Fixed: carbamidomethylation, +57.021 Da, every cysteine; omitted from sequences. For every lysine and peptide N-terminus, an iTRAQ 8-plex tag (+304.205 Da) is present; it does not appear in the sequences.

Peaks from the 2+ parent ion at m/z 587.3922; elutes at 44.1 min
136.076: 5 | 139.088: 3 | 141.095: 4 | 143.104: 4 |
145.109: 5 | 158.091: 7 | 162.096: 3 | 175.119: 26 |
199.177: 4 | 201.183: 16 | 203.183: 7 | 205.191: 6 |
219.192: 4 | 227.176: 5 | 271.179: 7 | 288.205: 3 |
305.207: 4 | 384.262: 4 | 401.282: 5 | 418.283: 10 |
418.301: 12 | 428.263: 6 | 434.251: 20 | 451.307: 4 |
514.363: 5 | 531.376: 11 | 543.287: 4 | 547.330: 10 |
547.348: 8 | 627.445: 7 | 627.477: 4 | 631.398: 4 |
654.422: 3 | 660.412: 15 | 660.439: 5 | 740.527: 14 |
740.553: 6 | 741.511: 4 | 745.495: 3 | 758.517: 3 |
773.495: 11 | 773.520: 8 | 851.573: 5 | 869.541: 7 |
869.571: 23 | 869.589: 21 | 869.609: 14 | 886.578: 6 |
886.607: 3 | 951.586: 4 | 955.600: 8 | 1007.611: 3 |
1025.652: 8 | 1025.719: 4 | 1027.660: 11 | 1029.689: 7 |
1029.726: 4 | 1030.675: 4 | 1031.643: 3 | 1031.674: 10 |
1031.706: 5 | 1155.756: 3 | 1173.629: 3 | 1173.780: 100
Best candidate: ELLLLIR, probability 45%; EILLIIR, probability 45%; EILILLR, probability 10%
These differ only by I and L, which have the same mass.
Peak identities for the leading candidate: 158.091 y1-NH3, 175.119 y1, 305.207 whole tag, 401.282 y3, 434.251 b1, 514.363 y4, 547.330 b2, 627.445 y5, 660.412 b3, 740.527 y6, 773.495 b4, 886.578 b5

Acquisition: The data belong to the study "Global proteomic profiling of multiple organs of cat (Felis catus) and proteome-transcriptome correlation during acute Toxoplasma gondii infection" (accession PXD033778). Source organism: Felis catus. Conditions of this sample: time: 7 days post-infection. Protein cleavage by trypsin. Tandem mass spectra were obtained on TripleTOF 5600.